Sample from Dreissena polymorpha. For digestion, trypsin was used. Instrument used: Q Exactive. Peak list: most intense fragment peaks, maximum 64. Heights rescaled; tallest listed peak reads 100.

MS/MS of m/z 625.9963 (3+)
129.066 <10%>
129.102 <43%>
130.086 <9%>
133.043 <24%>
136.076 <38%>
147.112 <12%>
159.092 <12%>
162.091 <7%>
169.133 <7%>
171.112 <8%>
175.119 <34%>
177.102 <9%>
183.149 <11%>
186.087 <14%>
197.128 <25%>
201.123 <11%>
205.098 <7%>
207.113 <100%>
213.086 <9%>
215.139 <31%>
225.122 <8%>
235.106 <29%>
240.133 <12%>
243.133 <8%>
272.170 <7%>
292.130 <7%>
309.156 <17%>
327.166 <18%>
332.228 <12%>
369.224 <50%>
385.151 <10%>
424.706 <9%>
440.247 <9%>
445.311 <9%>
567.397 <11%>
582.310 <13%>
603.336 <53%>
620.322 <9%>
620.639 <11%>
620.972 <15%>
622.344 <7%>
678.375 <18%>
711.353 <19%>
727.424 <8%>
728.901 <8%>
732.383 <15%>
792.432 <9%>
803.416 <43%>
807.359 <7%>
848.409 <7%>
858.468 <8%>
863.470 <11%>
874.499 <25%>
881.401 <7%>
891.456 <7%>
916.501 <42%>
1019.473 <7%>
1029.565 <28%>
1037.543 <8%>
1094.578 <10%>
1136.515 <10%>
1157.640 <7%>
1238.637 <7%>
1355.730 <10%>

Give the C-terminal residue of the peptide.
R (arginine).

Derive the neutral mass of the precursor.
Taking the proton mass 1.00728 off the m/z and then multiplying by 3 gives 1874.967 Da.

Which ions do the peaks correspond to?
- y1, 175.12
- y2, 272.17
- y3, 369.22
- y5, 603.34
- y6, 732.38
- y7, 803.42
- y8, 916.50
- y10, 1157.64
- y12, 1355.73
- y12(2+), 678.38
- y13(2+), 728.90
- b2, 235.11
- b3, 292.13
- a2, 207.11
- precursor-NH3(3+), 620.32
- int(FG-CO), 177.10
- int(GQ), 186.09
- int(FG), 205.10
- int(QTP-H2O), 309.16
- int(QTP), 327.17
- int(PTQL), 440.25

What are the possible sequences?
* SFGQTPTQLLAEPHPPR (99%)

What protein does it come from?
Neurobeachin (DPMN_159519, A0A9D4ELK2), residues 359 to 375.

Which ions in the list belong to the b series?
b2 and b3.

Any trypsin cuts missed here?
None.